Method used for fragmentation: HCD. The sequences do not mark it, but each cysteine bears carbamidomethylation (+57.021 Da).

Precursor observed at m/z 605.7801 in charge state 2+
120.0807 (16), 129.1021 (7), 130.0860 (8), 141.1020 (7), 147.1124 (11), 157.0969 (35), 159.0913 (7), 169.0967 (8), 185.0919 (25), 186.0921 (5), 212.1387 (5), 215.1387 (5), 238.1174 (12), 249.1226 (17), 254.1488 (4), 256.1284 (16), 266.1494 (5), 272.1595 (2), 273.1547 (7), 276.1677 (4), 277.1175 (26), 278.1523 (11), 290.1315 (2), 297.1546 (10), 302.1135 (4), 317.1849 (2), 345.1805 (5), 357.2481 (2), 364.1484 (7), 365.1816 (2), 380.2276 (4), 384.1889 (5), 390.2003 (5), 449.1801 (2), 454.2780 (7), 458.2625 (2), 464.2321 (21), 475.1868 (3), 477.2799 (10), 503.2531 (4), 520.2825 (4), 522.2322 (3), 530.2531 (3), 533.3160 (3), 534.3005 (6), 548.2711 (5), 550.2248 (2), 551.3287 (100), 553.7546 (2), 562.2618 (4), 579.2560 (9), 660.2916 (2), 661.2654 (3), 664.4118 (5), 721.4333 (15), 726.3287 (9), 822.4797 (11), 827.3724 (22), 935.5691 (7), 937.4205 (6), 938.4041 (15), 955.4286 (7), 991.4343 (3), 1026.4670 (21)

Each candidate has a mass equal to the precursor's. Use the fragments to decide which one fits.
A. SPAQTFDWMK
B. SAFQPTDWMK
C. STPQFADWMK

Answer: A (SPAQTFDWMK). Count of matched b and y ions: 12 for A, 5 for B and 5 for C.

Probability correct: 0.99
Fragment annotation: y1 = 147.1124; y2 = 278.1523; y3 = 464.2321; y4 = 579.2560; y5 = 726.3287; y6 = 827.3724; y7 = 955.4286; y8 = 1026.4670; y9^2 = 562.2618; b2 = 185.0919; b3 = 256.1284; b4 = 384.1889; y1-H2O = 129.1021; y1-NH3 = 130.0860; y7-H2O = 937.4205; y7-NH3 = 938.4041; y9-NH3^2 = 553.7546; b3-H2O = 238.1174; a2 = 157.0969; int. PA-CO = 141.1020; int. PA = 169.0967; int. TF = 249.1226; int. PAQ = 297.1546; int. DW = 302.1135; int. TFD = 364.1484; int. FDW = 449.1801; int. TFDW = 550.2248; imm F = 120.0807; imm W = 159.0913